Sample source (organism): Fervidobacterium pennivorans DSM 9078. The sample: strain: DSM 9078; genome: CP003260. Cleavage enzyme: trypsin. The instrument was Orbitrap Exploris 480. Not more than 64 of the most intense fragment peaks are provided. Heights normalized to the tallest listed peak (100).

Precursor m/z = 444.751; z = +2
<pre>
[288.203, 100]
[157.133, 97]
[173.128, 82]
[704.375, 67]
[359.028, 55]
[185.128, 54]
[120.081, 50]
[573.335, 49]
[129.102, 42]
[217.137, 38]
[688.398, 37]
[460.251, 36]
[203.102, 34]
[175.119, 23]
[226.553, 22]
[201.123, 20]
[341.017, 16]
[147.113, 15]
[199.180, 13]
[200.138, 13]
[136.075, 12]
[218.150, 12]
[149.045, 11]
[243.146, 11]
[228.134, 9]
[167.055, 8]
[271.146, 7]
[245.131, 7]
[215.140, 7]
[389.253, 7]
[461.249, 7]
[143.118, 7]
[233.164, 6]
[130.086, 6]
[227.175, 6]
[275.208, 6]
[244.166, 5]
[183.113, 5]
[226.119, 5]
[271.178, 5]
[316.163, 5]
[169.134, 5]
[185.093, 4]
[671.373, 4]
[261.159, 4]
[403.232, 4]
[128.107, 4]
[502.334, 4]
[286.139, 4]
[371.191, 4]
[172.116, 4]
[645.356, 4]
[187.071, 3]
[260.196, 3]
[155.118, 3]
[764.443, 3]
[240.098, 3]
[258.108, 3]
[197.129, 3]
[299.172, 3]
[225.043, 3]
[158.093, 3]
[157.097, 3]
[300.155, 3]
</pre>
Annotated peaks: {"175.119": "y(1)", "288.203": "y(2)", "403.232": "y(3)", "460.251": "y(4)", "573.335": "y(5)", "704.375": "y(6)", "185.128": "b(2)", "158.093": "y(1)-NH3", "271.178": "y(2)-NH3", "157.133": "a(2)", "217.137": "int(LM-CO)", "245.131": "int(LM)", "286.139": "int(IGD)"}
Peptide: ALMIGDLR (0.99)
Modified residues: none
Calculated mass: 887.4899 Da
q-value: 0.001
Protein match: Acyltransferase 3 domain-containing protein (Ferpe_1858, H9UEG5)
Protein positions: 319-326